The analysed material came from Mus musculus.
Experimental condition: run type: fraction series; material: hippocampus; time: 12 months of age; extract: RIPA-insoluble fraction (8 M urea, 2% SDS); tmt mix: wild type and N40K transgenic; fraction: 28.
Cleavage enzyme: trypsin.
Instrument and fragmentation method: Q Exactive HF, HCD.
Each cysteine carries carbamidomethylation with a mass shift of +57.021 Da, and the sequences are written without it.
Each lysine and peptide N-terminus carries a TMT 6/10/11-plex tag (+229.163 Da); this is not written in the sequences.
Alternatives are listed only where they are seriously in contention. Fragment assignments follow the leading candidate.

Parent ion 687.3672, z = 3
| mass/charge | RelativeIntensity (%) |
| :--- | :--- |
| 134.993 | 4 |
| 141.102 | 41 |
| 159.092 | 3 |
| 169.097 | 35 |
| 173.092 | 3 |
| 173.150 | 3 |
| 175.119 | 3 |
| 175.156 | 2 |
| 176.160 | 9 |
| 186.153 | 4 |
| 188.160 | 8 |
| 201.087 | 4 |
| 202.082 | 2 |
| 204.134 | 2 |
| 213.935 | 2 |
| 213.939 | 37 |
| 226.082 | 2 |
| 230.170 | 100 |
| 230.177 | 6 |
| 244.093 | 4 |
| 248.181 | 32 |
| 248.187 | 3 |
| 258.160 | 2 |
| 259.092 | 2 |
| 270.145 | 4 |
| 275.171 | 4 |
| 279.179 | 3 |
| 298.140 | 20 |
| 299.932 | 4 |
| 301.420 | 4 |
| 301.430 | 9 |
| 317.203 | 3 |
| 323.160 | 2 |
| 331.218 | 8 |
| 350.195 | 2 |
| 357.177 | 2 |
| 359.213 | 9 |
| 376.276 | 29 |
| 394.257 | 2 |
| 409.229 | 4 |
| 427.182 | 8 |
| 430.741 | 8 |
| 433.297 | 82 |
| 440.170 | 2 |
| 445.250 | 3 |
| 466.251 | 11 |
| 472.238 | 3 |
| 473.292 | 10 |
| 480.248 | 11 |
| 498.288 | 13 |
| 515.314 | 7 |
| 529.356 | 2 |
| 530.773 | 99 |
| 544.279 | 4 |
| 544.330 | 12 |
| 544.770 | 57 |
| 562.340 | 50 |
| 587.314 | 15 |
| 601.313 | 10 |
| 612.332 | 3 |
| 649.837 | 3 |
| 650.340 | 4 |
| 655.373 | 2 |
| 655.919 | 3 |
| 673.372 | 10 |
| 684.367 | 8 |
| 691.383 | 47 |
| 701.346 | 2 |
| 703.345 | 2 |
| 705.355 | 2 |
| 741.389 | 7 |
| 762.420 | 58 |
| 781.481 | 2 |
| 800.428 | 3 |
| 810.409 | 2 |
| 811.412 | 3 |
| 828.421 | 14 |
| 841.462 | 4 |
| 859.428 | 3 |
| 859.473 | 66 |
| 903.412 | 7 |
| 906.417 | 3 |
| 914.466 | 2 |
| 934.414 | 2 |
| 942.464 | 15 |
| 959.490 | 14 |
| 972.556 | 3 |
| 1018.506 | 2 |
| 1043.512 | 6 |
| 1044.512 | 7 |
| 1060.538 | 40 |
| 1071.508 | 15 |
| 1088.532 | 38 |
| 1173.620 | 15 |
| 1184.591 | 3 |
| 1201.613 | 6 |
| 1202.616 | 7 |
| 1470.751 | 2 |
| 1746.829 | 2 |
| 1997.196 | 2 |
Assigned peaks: 376.28 = y1 +K, 433.30 = y2 +G, 562.34 = y3 +E, 691.38 = y4 +E, 762.42 = y5 +A, 859.47 = y6 +P, 972.56 = y7 +L, 359.21 = b1 +E, 515.31 = b2 +R, 258.16 = b2++, 959.49 = b6, 480.25 = b6++, 1088.53 = b7 +E, 544.77 = b7++, 1201.61 = b8 +L, 601.31 = b8++, 649.84 = b9++ +P, 544.33 = y3-H2O, 673.37 = y4-H2O, 841.46 = y6-H2O, 498.29 = b2-NH3, 684.37 = b3-NH3, 741.39 = b4-NH3, 828.42 = b5-NH3, 942.46 = b6-NH3, 1071.51 = b7-NH3, 1184.59 = b8-NH3, 331.22 = a1, 1060.54 = a7, 1173.62 = a8, 141.10 = PA-CO internal, 169.10 = PA internal, 173.09 = AE-CO internal, 201.09 = AE internal, 202.08 = SN internal, 226.08 = NE-H2O internal, 244.09 = NE internal, 259.09 = EE internal, 298.14 = PAE internal, 357.18 = NEL internal, 427.18 = PAEE internal, 159.09 = Imm-W, 230.17 = whole tag, 650.34 = b9++ iso1, 1202.62 = b8 iso1
Peptide matches:
#1 ERWGSNELPAEEGK - very high
Chemical formula: C84[13C]8H144N22[15N]2O29; Error: +2.8 ppm; Backbone bonds with an ion: 10 of 13; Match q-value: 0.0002; Source protein: Sarcoplasmic/endoplasmic reticulum calcium ATPase 2 (Atp2a2, O55143); Location: 34-47; Organism: Mus musculus; Residues the ladder does not order: W3-N6